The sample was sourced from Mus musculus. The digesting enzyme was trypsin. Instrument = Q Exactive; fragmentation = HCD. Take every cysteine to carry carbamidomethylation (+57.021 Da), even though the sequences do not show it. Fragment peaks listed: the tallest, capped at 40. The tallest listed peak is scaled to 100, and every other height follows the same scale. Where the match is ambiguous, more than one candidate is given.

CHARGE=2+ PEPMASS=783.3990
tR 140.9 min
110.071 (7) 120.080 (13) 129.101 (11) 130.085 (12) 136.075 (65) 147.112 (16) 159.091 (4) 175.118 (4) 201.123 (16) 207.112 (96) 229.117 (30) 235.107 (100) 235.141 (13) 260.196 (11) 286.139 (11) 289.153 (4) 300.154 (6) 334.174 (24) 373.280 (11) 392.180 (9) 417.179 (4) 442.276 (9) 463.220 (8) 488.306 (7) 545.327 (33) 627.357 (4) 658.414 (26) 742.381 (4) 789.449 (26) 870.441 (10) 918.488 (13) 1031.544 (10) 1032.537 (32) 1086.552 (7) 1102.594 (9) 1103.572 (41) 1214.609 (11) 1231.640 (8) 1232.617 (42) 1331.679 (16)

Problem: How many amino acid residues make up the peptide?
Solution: Residue count: 14.

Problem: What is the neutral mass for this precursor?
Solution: 1564.783 Da; that is (m/z − 1.00728) times 2.

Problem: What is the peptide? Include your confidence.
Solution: AYVEANQ[Deamidated]MLGDLIK (95%)

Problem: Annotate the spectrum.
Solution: 147.112 = y_1 | 260.196 = y_2 | 373.280 = y_3 | 488.306 = y_4 | 545.327 = y_5 | 658.414 = y_6 | 789.449 = y_7 | 918.488 = y_8 | 1032.537 = y_9 | 1103.572 = y_10 | 1232.617 = y_11 | 1331.679 = y_12 | 235.107 = b_2 | 334.174 = b_3 | 463.220 = b_4 | 129.101 = y_1-H2O | 130.085 = y_1-NH3 | 1086.552 = y_10-NH3 | 1214.609 = y_11-H2O | 207.112 = a_2 | 201.123 = int(VE-CO) | 229.117 = int(VE) | 286.139 = int(LGD) | 300.154 = int(VEA) | 392.180 = int(YVE) | 417.179 = int(MLGD) | 136.075 = Y immonium

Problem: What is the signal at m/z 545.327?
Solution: Ion y_5 is the peak at m/z 545.327: the last 5 residues (GDLIK), charge 1+.

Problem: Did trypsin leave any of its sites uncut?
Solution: Count: 0.

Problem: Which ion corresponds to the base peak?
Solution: The peak at m/z 235.107 is assigned to b_2, which represents the first 2 residues (AY), charge 1+.